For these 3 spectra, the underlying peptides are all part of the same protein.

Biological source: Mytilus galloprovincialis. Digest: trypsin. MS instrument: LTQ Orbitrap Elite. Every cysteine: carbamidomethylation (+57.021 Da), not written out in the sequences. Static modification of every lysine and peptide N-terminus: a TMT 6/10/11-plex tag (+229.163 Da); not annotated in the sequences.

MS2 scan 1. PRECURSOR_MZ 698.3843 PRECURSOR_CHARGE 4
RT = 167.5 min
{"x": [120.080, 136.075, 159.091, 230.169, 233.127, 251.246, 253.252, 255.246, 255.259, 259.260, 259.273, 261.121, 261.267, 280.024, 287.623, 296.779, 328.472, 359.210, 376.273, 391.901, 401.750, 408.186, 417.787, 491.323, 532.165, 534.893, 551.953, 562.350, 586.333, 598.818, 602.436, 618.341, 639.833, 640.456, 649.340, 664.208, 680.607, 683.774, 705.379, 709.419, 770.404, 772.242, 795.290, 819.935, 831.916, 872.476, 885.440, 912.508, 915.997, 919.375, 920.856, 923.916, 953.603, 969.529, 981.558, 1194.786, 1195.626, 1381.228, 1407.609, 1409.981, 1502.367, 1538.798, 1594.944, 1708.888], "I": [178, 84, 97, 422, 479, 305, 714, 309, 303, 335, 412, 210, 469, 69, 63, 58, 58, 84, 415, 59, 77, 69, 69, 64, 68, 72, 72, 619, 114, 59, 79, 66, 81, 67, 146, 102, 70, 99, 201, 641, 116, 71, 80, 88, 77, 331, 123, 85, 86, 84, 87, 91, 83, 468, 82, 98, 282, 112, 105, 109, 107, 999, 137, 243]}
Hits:
* EYSNKDTLEVALPYFWK - confident
Fragment annotation:
* 376.273 = y1
* 562.350 = y2
* 709.419 = y3
* 872.476 = y4
* 969.529 = y5
* 359.210 = b1
* 1195.626 = b6
* 705.379 = b8++
* 1538.798 = b9
* 1708.888 = b11
* 639.833 = b7-H2O++
* 408.186 = internal PYF
* 120.080 = Imm-F
* 136.075 = Imm-Y
* 159.091 = Imm-W
* 230.169 = intact tag

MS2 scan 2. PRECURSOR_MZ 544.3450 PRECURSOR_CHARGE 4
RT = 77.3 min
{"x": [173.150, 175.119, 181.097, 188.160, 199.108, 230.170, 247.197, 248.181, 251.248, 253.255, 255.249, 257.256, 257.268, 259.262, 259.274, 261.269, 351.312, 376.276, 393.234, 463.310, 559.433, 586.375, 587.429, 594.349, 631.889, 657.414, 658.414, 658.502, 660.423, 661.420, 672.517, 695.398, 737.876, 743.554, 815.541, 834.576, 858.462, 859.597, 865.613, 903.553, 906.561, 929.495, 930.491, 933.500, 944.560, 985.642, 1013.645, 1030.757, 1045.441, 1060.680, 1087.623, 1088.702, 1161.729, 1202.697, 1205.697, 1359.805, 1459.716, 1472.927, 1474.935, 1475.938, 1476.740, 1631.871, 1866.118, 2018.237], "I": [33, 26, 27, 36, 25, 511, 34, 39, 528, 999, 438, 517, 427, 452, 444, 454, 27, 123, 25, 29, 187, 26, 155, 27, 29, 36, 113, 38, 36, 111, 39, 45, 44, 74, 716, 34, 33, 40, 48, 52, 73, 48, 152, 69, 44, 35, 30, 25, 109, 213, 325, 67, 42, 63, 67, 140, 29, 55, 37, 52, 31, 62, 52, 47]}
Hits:
* KLDPTTPETKK - confident
Fragment annotation:
* 376.276 = y1
* 834.576 = y3
* 1060.680 = y5
* 1161.729 = y6
* 631.889 = y7++
* 587.429 = b1
* 815.541 = b3
* 1013.645 = b5
* 559.433 = a1
* 672.517 = a2
* 985.642 = a5
* 230.170 = intact tag

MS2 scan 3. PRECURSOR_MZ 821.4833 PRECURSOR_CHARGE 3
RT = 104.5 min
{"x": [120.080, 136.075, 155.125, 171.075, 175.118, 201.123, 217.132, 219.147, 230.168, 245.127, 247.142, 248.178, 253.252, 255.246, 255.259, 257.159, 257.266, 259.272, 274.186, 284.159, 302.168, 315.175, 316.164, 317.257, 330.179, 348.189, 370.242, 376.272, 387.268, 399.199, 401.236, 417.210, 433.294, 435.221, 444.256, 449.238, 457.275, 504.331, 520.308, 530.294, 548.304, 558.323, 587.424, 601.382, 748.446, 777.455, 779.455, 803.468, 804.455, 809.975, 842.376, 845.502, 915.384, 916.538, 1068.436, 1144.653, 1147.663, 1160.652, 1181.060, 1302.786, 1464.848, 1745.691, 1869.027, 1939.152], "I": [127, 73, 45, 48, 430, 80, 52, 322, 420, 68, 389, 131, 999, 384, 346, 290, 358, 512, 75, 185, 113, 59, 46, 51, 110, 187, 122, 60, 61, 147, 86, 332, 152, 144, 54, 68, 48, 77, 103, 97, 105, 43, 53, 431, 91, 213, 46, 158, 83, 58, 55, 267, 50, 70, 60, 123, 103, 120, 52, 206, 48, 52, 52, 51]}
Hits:
* KNEKDPFAPFPAGK - confident
Fragment annotation:
* 376.272 = y1
* 433.294 = y2
* 504.331 = y3
* 601.382 = y4
* 748.446 = y5
* 845.502 = y6
* 916.538 = y7
* 1160.652 = y9
* 587.424 = b1
* 1302.786 = b5
* 120.080 = Imm-F
* 230.168 = intact tag

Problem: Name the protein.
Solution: Elongation factor 1-gamma (MGAL_10B038562, A0A8B6FH66).

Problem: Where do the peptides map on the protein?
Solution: KNEKDPFAPFPAGK (261-274), EYSNKDTLEVALPYFWK (283-299), KLDPTTPETKK (388-398).

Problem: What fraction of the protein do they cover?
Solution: 42 of 422 residues; coverage 10%.